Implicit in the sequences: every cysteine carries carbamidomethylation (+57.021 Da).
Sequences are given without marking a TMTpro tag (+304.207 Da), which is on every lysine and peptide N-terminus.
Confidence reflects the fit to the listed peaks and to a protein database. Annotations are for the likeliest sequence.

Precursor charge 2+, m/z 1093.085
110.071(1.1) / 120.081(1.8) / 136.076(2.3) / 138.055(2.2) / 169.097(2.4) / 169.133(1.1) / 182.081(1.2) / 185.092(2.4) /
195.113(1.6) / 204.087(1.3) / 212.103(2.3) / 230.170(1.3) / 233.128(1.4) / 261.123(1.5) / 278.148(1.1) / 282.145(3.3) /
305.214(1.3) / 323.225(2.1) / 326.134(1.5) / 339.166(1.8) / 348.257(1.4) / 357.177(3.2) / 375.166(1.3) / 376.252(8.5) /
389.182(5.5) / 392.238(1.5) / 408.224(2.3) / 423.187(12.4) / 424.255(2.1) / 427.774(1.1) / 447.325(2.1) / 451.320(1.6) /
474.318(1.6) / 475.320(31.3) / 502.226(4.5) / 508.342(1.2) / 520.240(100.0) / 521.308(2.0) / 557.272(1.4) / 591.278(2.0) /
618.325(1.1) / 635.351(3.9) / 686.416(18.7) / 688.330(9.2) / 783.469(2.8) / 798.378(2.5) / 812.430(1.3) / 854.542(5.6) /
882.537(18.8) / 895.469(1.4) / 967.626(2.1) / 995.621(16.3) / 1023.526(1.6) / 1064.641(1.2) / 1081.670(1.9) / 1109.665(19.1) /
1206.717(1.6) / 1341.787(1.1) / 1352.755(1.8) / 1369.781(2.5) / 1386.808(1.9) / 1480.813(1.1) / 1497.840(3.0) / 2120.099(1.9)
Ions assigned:
y1 +Y	182.081
y3 +SG	326.134
y4 +P	423.187
y5 +P	520.240
y6 +A	591.278
y7 +P	688.330
b1 +A	376.252
b2 +V	475.320
b4 +PN	686.416
b5 +P	783.469
b6 +V	882.537
b7 +I	995.621
b8 +N	1109.665
b9 +P	1206.717
b10 +Y	1369.781
b11 +Q	1497.840
y5-H2O	502.226
y8-H2O	798.378
b10-NH3	1352.755
b11-NH3	1480.813
a1	348.257
a2	447.325
a6	854.542
a7	967.626
a8	1081.670
a10	1341.787
internal PA	169.097
internal PS	185.092
internal PP	195.113
internal PN	212.103
internal PY-CO	233.128
internal PY	261.123
internal PPS	282.145
internal PPSG	339.166
internal NPY	375.166
internal PYQ	389.182
internal VPNP	408.224
internal NPVI	424.255
internal PNPVI	521.308
internal PYQPA	557.272
internal PNPVIN	635.351
Y immonium	136.076
whole tag	305.214
Likeliest peptide: AVPNPVINPYQPAPPSGY, 99%
Modified residues: only the fixed ones; Chemical formula: C96[13C]7H154N22[15N]2O28; Matched intensity: 91%; Backbone bonds with an ion: 15 of 17; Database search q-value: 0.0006; Source protein: Polyadenylate-binding protein 1 (Pabpc1, Q9EPH8); Residues: 391-408; Observed mass: 2184.155 Da; Order not fixed by the main ion series: P3-N4, S16-G17

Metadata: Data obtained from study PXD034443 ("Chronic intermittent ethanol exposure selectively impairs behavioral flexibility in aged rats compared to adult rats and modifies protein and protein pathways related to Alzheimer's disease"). Sample organism: Rattus norvegicus. Protease for the digest: trypsin. The instrument was Q Exactive HF.